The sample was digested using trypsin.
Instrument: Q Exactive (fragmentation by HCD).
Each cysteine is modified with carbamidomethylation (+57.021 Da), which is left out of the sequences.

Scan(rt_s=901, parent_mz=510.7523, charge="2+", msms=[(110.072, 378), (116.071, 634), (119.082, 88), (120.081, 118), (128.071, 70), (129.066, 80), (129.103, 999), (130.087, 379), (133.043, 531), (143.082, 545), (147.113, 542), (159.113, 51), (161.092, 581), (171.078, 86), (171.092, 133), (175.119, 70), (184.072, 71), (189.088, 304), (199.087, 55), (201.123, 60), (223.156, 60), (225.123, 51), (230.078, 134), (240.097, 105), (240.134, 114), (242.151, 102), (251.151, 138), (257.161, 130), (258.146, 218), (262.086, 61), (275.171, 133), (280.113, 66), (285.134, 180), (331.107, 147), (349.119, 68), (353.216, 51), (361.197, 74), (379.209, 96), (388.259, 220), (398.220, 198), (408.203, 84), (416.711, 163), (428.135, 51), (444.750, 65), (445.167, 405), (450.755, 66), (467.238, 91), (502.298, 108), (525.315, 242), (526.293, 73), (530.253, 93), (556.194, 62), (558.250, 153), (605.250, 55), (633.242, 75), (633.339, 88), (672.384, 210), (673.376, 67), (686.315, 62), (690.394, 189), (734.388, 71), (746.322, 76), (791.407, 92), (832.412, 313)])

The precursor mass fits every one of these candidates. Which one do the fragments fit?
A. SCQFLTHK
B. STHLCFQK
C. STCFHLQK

The answer is C, STCFHLQK.

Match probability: 0.99
Annotation: 147.113 y1, 275.171 y2, 388.259 y3, 525.315 y4, 672.384 y5, 832.412 y6, 416.711 y6^2, 467.238 y7^2, 189.088 b2, 349.119 b3, 633.242 b5, 746.322 b6, 129.103 y1-H2O, 130.087 y1-NH3, 257.161 y2-H2O, 258.146 y2-NH3, 408.203 y6-NH3^2, 171.078 b2-H2O, 331.107 b3-H2O, 161.092 a2, 605.250 a5, 379.209 int HLQ, 398.220 int FHL, 445.167 int CFH, 558.250 int CFHL, 110.072 immonium H, 120.081 immonium F, 133.043 immonium C(cam)